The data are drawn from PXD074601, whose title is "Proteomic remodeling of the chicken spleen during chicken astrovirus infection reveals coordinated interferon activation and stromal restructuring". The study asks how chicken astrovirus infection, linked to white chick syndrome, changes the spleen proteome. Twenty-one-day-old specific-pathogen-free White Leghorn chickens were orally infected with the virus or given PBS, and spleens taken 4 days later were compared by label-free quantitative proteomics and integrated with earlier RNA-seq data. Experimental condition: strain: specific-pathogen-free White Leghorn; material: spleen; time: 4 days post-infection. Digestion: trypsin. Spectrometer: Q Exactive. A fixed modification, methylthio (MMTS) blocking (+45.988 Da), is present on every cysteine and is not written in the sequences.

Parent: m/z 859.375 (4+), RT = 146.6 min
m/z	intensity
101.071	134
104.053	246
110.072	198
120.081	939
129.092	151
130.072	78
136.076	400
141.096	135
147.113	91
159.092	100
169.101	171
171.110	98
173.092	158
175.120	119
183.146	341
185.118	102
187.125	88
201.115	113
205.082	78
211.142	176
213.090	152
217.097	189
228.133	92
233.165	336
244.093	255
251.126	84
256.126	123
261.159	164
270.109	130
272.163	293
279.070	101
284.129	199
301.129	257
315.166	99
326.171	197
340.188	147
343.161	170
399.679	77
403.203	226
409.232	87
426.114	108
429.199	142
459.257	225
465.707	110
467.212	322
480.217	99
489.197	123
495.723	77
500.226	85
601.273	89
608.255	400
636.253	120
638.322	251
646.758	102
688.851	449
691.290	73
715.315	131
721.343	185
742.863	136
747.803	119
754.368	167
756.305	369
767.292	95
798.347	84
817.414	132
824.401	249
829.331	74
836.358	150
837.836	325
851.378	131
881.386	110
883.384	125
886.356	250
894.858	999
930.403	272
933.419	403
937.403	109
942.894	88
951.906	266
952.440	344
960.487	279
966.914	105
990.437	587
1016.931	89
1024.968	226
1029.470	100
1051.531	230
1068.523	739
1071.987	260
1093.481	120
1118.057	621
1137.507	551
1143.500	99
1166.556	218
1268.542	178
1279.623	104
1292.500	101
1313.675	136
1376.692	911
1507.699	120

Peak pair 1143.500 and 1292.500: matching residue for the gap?
The gap amounts to 149.000; the matching residue is cysteine (C) with methylthio (MMTS) blocking at residue mass 148.997.

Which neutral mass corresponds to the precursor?
3433.471 Da, which is the difference m/z − 1.00728 multiplied by 4.

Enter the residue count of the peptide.
29 residues in total.

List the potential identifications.
YHQATNTNVNCPIECFMPLDVQADTQHPR
Estimated probability: 99%
Alternatives: none found

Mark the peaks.
m/z 175.120: y1
m/z 409.232: y3
m/z 824.401: y7
m/z 1051.531: y9
m/z 1166.556: y10
m/z 1279.623: y11
m/z 1376.692: y12
m/z 688.851: y12²⁺
m/z 754.368: y13²⁺
m/z 966.914: y16²⁺
m/z 1071.987: y18²⁺
m/z 301.129: b2
m/z 500.226: b4
m/z 601.273: b5
m/z 715.315: b6
m/z 930.403: b8
m/z 465.707: b8²⁺
m/z 1029.470: b9
m/z 1143.500: b10
m/z 1292.500: b11
m/z 646.758: b11²⁺
m/z 1137.507: y19-H2O²⁺
m/z 798.347: b7-H2O
m/z 399.679: b7-H2O²⁺
m/z 315.166: int TNV
m/z 326.171: int PLD
m/z 340.188: int PIE
m/z 343.161: int DVQ
m/z 426.114: int ECF
m/z 636.253: int PIECF
m/z 767.292: int PIECFM
m/z 101.071: Q immonium
m/z 104.053: M immonium
m/z 110.072: H immonium
m/z 120.081: F immonium
m/z 136.076: Y immonium
Apparently also in the isolation window: LFPASLNQEDMHGDSEYNIMFGPDICGPGTK/4 at m/z 858.13, with y1 147.113, b2 261.159, y5 459.257, y6 608.255, y8 836.358, y9 933.419, y10 990.437, y12 1268.542